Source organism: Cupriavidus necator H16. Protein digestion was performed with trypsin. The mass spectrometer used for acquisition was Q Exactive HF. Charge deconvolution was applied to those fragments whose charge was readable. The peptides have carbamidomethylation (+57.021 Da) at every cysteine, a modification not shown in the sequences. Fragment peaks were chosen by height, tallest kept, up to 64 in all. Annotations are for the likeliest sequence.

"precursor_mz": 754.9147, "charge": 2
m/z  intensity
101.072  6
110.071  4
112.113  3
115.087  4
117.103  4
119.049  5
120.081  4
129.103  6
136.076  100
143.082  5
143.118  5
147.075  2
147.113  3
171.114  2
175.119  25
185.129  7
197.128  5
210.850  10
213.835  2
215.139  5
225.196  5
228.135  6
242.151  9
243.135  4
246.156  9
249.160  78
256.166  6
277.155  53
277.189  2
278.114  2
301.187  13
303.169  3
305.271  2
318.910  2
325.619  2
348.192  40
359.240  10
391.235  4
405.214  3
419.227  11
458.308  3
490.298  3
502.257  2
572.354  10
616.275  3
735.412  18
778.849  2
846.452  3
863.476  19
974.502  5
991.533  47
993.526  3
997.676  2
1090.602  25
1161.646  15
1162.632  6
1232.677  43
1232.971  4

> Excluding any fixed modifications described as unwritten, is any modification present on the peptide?
No reportable modification.

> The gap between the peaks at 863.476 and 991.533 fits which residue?
Gap 128.057: glutamine (Q), residue mass 128.059.

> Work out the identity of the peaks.
y1 +R = 175.119; y2 +A = 246.156; y3 +L = 359.240; y4 +V = 458.308; y5 +N = 572.354; y6 +Y = 735.412; y7 +Q = 863.476; y8 +Q = 991.533; y9 +V = 1090.602; y10 +A = 1161.646; y11 +A = 1232.677; b2 +YI = 277.155; b3 +A = 348.192; b4 +A = 419.227; y7-NH3 = 846.452; y8-NH3 = 974.502; a2 = 249.160; a4 = 391.235; int. AA-CO = 115.087; int. AA = 143.082; int. AV-CO = 143.118; int. AV = 171.114; int. IA = 185.129; int. VQ = 228.135; int. AAV = 242.151; int. IAA = 256.166; int. YN = 278.114; imm. Q = 101.072; imm. Y = 136.076

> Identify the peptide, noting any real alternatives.
YIAAVQQYNVLAR
Certainty: 99%

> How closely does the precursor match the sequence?
We calculate m/z 754.9146, so the error is +0.1 ppm.